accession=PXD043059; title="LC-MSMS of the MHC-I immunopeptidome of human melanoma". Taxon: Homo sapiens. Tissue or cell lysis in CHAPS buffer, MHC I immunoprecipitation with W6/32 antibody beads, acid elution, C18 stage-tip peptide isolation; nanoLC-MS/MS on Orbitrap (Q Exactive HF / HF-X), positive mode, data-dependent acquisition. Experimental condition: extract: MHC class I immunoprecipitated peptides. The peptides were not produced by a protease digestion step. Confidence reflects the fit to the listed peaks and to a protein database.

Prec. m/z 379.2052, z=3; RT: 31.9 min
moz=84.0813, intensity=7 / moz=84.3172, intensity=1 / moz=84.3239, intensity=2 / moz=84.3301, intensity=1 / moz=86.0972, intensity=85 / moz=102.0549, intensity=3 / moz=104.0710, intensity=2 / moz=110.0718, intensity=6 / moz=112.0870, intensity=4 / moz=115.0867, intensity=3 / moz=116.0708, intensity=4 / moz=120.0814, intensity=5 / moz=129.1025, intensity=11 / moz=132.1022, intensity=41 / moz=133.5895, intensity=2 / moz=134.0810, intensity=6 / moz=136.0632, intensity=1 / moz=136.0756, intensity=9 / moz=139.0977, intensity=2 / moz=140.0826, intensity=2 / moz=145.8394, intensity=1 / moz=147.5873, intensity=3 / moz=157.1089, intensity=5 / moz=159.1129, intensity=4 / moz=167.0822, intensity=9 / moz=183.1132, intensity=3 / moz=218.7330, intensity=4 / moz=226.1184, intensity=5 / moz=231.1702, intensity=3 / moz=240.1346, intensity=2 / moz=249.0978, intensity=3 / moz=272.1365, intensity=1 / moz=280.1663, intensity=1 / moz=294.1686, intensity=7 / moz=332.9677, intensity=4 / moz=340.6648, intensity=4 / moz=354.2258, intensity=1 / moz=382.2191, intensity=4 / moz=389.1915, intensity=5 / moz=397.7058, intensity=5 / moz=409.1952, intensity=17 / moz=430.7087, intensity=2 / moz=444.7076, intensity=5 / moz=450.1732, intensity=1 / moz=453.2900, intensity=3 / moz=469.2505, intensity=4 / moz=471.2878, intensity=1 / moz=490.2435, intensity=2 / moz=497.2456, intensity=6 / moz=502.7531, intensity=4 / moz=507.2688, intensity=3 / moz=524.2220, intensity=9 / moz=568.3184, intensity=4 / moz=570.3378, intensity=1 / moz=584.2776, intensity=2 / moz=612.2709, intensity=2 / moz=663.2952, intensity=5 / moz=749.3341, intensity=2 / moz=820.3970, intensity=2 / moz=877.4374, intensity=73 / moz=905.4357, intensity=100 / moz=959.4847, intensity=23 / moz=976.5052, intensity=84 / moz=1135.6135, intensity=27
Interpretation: RHDDRPQVL - very high, 99%
Modifications: none
Calculated monoisotopic mass: 1134.5894 Da
Precursor mass error: +3.8 ppm
Bond coverage: 7 of 8
Protein: Cullin-7 (CUL7, Q14999)
Observed mass: 1134.594 Da
Peaks accounted for: immonium L/I at 86.0972, immonium H at 110.0718, immonium R-NH3 at 112.0870, y1 at 132.1022, b2++ at 147.5873, int. PQ at 226.1184, y2 at 231.1702, int. DR at 272.1365, b2 at 294.1686, b5++ at 340.6648, int. RPQ at 382.2191, b6++ at 389.1915, b3 at 409.1952, b7-NH3++ at 444.7076, int. DRPQ at 497.2456, b8++ at 502.7531, b4 at 524.2220, b5-NH3 at 663.2952, a7 at 877.4374, b7 at 905.4357